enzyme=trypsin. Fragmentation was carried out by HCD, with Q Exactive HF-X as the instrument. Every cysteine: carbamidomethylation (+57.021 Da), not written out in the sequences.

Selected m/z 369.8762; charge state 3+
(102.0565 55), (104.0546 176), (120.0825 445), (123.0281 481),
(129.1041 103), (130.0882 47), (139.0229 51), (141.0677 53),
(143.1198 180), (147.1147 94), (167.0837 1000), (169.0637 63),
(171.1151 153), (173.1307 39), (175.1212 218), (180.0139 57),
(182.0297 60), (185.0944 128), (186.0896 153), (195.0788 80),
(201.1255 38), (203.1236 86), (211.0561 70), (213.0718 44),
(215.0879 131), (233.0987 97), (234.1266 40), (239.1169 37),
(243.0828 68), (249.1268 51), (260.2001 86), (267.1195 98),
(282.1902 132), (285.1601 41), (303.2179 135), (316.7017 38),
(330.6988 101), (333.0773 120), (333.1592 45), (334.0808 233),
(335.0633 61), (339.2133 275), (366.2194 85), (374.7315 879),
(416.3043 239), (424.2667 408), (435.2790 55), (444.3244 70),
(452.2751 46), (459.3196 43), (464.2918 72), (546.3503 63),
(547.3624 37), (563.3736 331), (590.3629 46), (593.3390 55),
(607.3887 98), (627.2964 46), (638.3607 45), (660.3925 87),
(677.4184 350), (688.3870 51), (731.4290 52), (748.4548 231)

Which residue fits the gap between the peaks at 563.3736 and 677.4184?
Gap of 114.0448 observed, consistent with residue mass 114.0429 for asparagine (N).

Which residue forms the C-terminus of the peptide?
Arginine, written R.

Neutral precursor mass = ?
The calculation (m/z − 1.00728) × 3 returns 1106.607 Da.

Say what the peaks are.
y1 175.1212
y2 303.2179
y3 416.3043
y4 563.3736
y4^2+ 282.1902
y5 677.4184
y5^2+ 339.2133
y6 748.4548
y6^2+ 374.7315
y7^2+ 424.2667
y4-17 546.3503
y5-17 660.3925
y5-17^2+ 330.6988
y6-17 731.4290
y6-17^2+ 366.2194
b2-18 243.0828
a1 102.0565
a2 233.0987
VA-28 internal 143.1198
VA internal 171.1151
AN internal 186.0896
VAN internal 285.1601
ANF internal 333.1592
M immonium 104.0546
F immonium 120.0825

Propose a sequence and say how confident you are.
EMVANFLKR
Reliability: high, 99%

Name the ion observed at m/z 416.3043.
The signal at m/z 416.3043 is annotated y3: the last 3 residues (LKR), charge 1+.

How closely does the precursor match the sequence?
We calculate m/z 369.8708, so the error is +14.5 ppm.

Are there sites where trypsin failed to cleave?
Total missed: 1 (after K8).

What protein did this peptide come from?
HAD family phosphatase (RAK27_16300, A0AAW9K307, Carnobacterium maltaromaticum), residues 116 to 124.